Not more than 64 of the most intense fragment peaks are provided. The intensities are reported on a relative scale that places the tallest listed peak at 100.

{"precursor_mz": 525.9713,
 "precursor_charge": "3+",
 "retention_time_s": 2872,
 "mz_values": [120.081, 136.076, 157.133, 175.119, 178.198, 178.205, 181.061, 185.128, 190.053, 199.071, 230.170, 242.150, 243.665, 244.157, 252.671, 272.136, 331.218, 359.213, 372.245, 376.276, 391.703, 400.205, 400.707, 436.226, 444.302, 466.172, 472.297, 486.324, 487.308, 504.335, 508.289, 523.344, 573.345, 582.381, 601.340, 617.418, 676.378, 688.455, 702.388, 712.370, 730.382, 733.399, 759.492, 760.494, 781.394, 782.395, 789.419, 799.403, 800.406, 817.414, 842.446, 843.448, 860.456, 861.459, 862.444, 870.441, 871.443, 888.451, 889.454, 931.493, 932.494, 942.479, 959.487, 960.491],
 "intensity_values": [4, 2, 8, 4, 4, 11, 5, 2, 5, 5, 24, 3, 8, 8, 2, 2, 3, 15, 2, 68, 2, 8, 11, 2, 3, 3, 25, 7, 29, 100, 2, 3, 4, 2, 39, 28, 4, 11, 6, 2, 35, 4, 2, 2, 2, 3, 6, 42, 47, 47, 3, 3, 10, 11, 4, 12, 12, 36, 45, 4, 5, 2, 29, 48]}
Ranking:
  [TMT6plex]-ELEESAAIQK[TMT6plex] | 0.99
Modified residues: a TMT 6/10/11-plex tag on the N-terminus and a TMT 6/10/11-plex tag on K10; Monoisotopic mass: 1574.8921 Da; Mass error: -0.0 ppm; Intensity explained: 72%; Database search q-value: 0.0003; Precursor neutral mass: 1574.892 Da; Residues the ladder does not order: none
Assignments:
157.133 → int AI-CO
185.128 → int AI
230.170 → whole tag
242.150 → int IQ
244.157 → y2-NH3²⁺
252.671 → y2²⁺
331.218 → a1
359.213 → b1
376.276 → y1
444.302 → a2
472.297 → b2
486.324 → y2-H2O
487.308 → y2-NH3
504.335 → y2
573.345 → a3
601.340 → b3
617.418 → y3
688.455 → y4
702.388 → a4
712.370 → b4-H2O
730.382 → b4
759.492 → y5
789.419 → a5
799.403 → b5-H2O
817.414 → b5
860.456 → a6
861.459 → a6 iso1
870.441 → b6-H2O
871.443 → b6-H2O iso1
888.451 → b6
931.493 → a7
932.494 → a7 iso1
959.487 → b7

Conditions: The specimen is from Mus musculus. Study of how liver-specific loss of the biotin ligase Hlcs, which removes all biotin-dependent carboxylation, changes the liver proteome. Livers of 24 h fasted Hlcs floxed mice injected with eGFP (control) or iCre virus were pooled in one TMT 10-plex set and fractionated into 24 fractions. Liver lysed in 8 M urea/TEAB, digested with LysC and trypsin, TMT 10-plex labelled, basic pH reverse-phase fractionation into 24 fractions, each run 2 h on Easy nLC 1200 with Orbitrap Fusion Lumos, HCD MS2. Sample conditions: run type: fraction series; material: liver; genotype: Hlcs floxed; time: 24 h fasted; tmt mix: eGFP-injected control and iCre-injected Hlcs liver knockout; fraction: 18. Digestion of the proteins employed trypsin. Recorded with HCD fragmentation (instrument: Orbitrap Fusion Lumos).